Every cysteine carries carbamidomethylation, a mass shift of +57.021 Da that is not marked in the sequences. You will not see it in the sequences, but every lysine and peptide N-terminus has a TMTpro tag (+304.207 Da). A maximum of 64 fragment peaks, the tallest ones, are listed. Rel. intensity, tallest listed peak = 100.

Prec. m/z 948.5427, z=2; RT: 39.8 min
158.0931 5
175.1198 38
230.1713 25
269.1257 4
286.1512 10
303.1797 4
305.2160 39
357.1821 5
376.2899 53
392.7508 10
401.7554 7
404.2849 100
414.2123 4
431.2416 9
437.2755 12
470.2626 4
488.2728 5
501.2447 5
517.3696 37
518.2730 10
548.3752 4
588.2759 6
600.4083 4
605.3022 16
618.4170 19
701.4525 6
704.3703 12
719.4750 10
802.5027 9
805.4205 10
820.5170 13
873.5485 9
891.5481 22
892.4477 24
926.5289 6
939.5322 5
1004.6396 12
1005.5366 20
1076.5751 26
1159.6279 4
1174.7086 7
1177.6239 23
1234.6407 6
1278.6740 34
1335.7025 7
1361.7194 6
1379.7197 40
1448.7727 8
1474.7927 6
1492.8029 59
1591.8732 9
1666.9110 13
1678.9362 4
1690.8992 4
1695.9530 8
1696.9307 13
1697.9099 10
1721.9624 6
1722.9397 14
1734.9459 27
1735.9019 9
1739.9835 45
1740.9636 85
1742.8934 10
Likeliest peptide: VLTTTALSTVSSGAQR (very strong)
PTMs: only the fixed ones
Formula: C74[13C]7H143N21[15N]2O28
Precursor error: +3.2 ppm
Cleavages seen: 14 of 15
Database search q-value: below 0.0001
Organism: Mus musculus
Order not fixed by the main ion series: G13-A14
Peak labels:
m/z 175.1198: y1
m/z 303.1797: y2
m/z 431.2416: y4
m/z 518.2730: y5
m/z 605.3022: y6
m/z 704.3703: y7
m/z 805.4205: y8
m/z 892.4477: y9
m/z 1005.5366: y10
m/z 1076.5751: y11
m/z 1177.6239: y12
m/z 1278.6740: y13
m/z 1379.7197: y14
m/z 1492.8029: y15
m/z 404.2849: b1
m/z 517.3696: b2
m/z 618.4170: b3
m/z 719.4750: b4
m/z 820.5170: b5
m/z 891.5481: b6
m/z 1004.6396: b7
m/z 1721.9624: b15
m/z 158.0931: y1-NH3
m/z 286.1512: y2-NH3
m/z 414.2123: y4-NH3
m/z 501.2447: y5-NH3
m/z 588.2759: y6-NH3
m/z 1361.7194: y14-H2O
m/z 1474.7927: y15-H2O
m/z 600.4083: b3-H2O
m/z 701.4525: b4-H2O
m/z 802.5027: b5-H2O
m/z 873.5485: b6-H2O
m/z 1174.7086: b9-H2O
m/z 376.2899: a1
m/z 939.5322: precursor-H2O^2
m/z 305.2160: whole tag

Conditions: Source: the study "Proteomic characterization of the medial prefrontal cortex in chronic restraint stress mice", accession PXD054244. In terms of species, the sample is from Mus musculus. The peptides come from proteins digested with trypsin. The spectra were recorded on Orbitrap Fusion Lumos.